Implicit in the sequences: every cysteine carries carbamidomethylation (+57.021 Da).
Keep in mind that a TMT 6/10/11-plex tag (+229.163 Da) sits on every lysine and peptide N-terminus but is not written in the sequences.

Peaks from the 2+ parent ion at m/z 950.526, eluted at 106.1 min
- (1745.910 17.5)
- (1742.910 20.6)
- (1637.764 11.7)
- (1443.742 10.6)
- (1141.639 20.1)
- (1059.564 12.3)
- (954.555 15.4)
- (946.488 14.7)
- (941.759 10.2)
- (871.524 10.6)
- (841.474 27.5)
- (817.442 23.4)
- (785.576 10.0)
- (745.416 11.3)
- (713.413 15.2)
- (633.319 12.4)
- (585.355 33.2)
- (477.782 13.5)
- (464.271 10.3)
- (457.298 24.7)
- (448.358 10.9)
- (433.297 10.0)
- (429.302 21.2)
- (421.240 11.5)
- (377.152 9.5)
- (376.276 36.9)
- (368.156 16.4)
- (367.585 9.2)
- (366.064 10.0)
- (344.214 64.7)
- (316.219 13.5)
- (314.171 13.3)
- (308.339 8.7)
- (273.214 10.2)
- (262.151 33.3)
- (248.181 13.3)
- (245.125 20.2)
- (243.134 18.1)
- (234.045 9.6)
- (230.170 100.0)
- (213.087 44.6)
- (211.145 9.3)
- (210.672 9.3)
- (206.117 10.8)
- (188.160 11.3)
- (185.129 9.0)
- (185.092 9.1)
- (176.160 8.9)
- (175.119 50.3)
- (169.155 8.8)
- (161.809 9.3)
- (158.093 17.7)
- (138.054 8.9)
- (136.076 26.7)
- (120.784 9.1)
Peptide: NLQQQLEALELESR (confidence 99%)
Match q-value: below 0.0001 | Protein: Coiled-coil domain-containing protein 141 (Ccdc141, E9Q8Q6) | Observed mass: 1899.037 Da | Residues whose order the peaks leave open: A8-L9, E10-E12
Peak annotations:
158.093 → y1-NH3
175.119 → y1
185.129 → int. AL
230.170 → whole tag
243.134 → int. LE
245.125 → y2-NH3
262.151 → y2
314.171 → int. LEA
316.219 → a1
344.214 → b1
429.302 → a2
457.298 → b2
585.355 → b3
633.319 → y5
713.413 → b4
817.442 → y7
841.474 → b5
946.488 → y8
954.555 → b6
1059.564 → y9
1443.742 → y12

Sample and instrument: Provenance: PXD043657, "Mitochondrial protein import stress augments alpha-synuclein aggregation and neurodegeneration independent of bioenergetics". The sample was sourced from Mus musculus. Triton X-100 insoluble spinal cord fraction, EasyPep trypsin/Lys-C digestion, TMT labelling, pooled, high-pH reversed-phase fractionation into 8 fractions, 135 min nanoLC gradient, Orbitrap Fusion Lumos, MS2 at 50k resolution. Experimental condition: material: spinal cord, Triton X-100 insoluble fraction; extract: 0.5% Triton X-100 insoluble fraction. Proteolytic enzyme: trypsin. MS/MS acquired on Orbitrap Fusion Lumos.